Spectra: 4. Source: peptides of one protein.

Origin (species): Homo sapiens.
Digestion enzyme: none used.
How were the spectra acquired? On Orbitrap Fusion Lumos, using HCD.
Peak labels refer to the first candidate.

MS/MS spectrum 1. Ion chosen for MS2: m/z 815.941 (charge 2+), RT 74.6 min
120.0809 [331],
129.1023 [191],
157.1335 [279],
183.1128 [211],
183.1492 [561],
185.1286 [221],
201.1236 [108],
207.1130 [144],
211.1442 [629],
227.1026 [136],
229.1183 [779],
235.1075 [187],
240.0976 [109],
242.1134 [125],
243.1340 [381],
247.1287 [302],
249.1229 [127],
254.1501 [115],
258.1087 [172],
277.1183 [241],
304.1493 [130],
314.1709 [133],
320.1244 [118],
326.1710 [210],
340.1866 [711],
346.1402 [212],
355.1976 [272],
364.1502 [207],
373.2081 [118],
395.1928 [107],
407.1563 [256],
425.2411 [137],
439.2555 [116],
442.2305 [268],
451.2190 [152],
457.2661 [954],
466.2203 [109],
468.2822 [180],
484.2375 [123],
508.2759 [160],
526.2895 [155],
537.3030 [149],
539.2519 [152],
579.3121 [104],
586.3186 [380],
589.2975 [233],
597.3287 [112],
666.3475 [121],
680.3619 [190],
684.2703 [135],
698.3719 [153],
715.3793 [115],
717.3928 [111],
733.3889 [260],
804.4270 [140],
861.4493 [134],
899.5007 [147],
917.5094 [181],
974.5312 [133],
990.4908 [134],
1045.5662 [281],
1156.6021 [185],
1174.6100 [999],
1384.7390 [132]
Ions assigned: 247.1287 y2 | 457.2661 y4 | 185.1286 b2 | 314.1709 b3 | 442.2305 b4 | 589.2975 b5 | 717.3928 b6 | 804.4270 b7 | 917.5094 b8 | 974.5312 b9 | 1045.5662 b10 | 1174.6100 b11 | 1384.7390 b13 | 229.1183 y2-18 | 439.2555 y4-18 | 899.5007 b8-18 | 1156.6021 b11-18 | 157.1335 a2 | 183.1128 internal-SL-18 | 183.1492 internal-PL-28 | 201.1236 internal-SL | 211.1442 internal-PL | 227.1026 internal-EP | 240.0976 internal-EQ-18 | 243.1340 internal-LE | 258.1087 internal-EQ | 340.1866 internal-EPL | 120.0809 imm. F
Top hit: ALEQFKSLGAEPLEV
Estimated confidence: 99%
Next best: none in contention

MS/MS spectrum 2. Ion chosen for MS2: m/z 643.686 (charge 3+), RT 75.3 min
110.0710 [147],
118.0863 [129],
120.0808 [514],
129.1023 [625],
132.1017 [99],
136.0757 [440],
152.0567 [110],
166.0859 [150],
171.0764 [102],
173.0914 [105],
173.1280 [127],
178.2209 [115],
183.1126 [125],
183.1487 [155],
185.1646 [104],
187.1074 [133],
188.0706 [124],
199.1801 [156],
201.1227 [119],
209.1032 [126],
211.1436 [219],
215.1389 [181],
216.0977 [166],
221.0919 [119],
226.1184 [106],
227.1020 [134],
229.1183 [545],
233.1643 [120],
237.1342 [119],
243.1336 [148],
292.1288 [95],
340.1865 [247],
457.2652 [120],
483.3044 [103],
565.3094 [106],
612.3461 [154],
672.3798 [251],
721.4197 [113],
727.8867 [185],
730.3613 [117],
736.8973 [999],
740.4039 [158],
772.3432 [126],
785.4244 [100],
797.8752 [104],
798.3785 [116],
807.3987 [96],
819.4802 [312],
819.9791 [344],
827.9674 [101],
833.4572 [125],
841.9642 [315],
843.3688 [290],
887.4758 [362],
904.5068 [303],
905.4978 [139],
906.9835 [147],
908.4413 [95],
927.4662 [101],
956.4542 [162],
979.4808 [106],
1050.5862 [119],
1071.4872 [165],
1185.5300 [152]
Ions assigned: 118.0863 y1 | 457.2652 y4 | 483.3044 b5 | 612.3461 b6 | 740.4039 b7 | 887.4758 b8 | 672.3798 b13(2+) | 736.8973 b14(2+) | 785.4244 b15(2+) | 841.9642 b16(2+) | 229.1183 y2-18 | 727.8867 b14-18(2+) | 833.4572 b16-17(2+) | 340.1865 internal-EPL | 120.0808 imm. F
Top hit: RAAALEQFKSLGAEPLEV
Estimated confidence: 99%
Next best: none in contention

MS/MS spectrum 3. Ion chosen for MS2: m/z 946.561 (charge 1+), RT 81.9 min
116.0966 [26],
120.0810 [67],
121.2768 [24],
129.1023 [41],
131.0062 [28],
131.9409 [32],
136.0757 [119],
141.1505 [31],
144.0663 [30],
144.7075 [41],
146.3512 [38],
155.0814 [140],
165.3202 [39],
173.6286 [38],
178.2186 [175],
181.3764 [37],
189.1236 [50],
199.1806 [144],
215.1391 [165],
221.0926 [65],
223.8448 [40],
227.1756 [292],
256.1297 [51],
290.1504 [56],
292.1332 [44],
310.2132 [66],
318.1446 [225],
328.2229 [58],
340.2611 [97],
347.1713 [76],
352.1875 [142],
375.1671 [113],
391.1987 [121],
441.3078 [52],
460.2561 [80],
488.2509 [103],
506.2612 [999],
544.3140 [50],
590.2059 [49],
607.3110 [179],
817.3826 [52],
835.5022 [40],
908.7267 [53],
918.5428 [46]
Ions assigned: 189.1236 y2 | 352.1875 y3 | 506.2612 y5 | 607.3110 y6 | 227.1756 b2 | 340.2611 b3 | 441.3078 b4 | 391.1987 y4-18 | 199.1806 a2 | 155.0814 internal-PG | 215.1391 internal-IT | 221.0926 internal-GY | 256.1297 internal-TPG | 310.2132 internal-IIT-18 | 318.1446 internal-PGY | 328.2229 internal-IIT | 375.1671 internal-PGYG | 136.0757 imm. Y
Top hit: IIITPGYGL
Estimated confidence: 99%
Next best: none in contention

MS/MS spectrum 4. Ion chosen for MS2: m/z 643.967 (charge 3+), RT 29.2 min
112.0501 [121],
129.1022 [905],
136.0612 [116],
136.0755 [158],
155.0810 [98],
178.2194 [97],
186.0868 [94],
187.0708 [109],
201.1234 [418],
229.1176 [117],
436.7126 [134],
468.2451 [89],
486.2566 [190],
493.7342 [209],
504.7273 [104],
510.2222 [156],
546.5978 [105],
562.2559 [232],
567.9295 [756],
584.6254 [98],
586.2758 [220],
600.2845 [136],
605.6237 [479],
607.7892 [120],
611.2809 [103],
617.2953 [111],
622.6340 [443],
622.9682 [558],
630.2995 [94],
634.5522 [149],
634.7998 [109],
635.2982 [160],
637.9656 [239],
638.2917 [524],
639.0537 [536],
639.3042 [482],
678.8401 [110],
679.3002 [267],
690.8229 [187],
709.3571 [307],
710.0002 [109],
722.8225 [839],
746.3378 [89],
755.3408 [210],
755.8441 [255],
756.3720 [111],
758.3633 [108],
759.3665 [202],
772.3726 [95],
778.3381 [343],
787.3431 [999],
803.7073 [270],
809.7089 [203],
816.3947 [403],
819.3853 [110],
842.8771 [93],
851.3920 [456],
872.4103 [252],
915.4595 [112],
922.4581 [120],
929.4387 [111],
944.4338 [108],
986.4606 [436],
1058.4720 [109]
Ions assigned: 510.2222 y4 | 709.3571 y6 | 872.4103 y7 | 436.7126 y7(2+) | 929.4387 y8 | 986.4606 y9 | 493.7342 y9(2+) | 586.2758 y11(2+) | 679.3002 y13(2+) | 722.8225 y14(2+) | 787.3431 y15(2+) | 851.3920 y16(2+) | 567.9295 y16(3+) | 605.6237 y17(3+) | 229.1176 b2 | 486.2566 b4 | 630.2995 b6 | 944.4338 b9 | 1058.4720 b11 | 611.2809 b12(2+) | 129.1022 y1-18 | 922.4581 y9-64 | 690.8229 y14-64(2+) | 755.3408 y15-64(2+) | 778.3381 y15-18(2+) | 842.8771 y16-17(2+) | 468.2451 b4-18 | 201.1234 a2 | 622.6340 precursor-64(3+) | 637.9656 precursor-18(3+) | 638.2917 precursor-17(3+) | 186.0868 internal-GQ | 187.0708 internal-GE | 136.0755 imm. Y | 622.9682 precursor-64(3+) iso1 | 755.8441 y15-64(2+) iso1
Top hit: DLKESGEGQGGYAKEM[Oxidation]SK
Estimated confidence: 99%
Next best: none in contention

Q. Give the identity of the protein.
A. NAD(P) transhydrogenase, mitochondrial (NNT, Q13423).

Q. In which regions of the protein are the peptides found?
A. RAAALEQFKSLGAEPLEV (259-276), ALEQFKSLGAEPLEV (262-276), DLKESGEGQGGYAKEMSK (277-294), IIITPGYGL (927-935).

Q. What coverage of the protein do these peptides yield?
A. Coverage by residue: 45 of 1086 (4%).